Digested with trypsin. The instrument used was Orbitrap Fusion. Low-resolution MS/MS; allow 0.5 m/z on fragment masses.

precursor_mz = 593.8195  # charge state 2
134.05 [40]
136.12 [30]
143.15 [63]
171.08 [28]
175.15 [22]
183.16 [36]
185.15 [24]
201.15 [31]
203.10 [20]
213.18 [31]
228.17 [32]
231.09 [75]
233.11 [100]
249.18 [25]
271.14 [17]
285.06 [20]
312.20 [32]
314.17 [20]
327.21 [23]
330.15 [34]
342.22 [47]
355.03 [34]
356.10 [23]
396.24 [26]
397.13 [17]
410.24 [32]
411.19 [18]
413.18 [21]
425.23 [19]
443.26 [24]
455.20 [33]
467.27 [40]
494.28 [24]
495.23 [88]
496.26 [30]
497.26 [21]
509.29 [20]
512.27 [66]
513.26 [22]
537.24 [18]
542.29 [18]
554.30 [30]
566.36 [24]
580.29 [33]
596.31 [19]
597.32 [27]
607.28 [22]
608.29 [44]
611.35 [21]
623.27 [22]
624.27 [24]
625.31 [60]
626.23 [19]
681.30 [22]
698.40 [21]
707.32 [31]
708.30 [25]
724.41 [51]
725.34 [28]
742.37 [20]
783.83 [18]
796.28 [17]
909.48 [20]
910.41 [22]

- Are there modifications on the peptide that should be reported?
  Negative.

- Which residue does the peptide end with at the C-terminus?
  Aspartate (D).

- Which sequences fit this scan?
  1. GLGANVIVTEVD: 99%

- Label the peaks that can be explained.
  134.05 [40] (y1+)
136.12 [30] (?)
143.15 [63] (a2+)
171.08 [28] (b2+)
175.15 [22] (?)
183.16 [36] (?)
185.15 [24] (?)
201.15 [31] (?)
203.10 [20] (?)
213.18 [31] (?)
228.17 [32] (b3+)
231.09 [75] (?)
233.11 [100] (y2+)
249.18 [25] (?)
271.14 [17] (a4+)
285.06 [20] (?)
312.20 [32] (?)
314.17 [20] (?)
327.21 [23] (?)
330.15 [34] (?)
342.22 [47] (?)
355.03 [34] (?)
356.10 [23] (?)
396.24 [26] (b5-NH3+)
397.13 [17] (?)
410.24 [32] (?)
411.19 [18] (?)
413.18 [21] (b5+)
425.23 [19] (?)
443.26 [24] (?)
455.20 [33] (?)
467.27 [40] (?)
494.28 [24] (b6-H2O+)
495.23 [88] (?)
496.26 [30] (?)
497.26 [21] (?)
509.29 [20] (?)
512.27 [66] (b6+)
513.26 [22] (b6+ iso1)
537.24 [18] (?)
542.29 [18] (?)
554.30 [30] (?)
566.36 [24] (?)
580.29 [33] (?)
596.31 [19] (?)
597.32 [27] (a7+)
607.28 [22] (b7-H2O+)
608.29 [44] (?)
611.35 [21] (?)
623.27 [22] (?)
624.27 [24] (?)
625.31 [60] (b7+)
626.23 [19] (b7+ iso1)
681.30 [22] (?)
698.40 [21] (?)
707.32 [31] (?)
708.30 [25] (?)
724.41 [51] (b8+)
725.34 [28] (b8+ iso1)
742.37 [20] (?)
783.83 [18] (?)
796.28 [17] (?)
909.48 [20] (?)
910.41 [22] (?)

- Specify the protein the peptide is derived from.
  Adenosylhomocysteinase (ahcY, Q111K6), residues 235 to 246.

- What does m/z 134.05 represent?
  m/z 134.05 is y1+: the last residue (D), charge 1+.

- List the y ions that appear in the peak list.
  y1 and y2.

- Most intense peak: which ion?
  The peak at m/z 233.11 is assigned to y2+, which represents the last 2 residues (VD), charge 1+.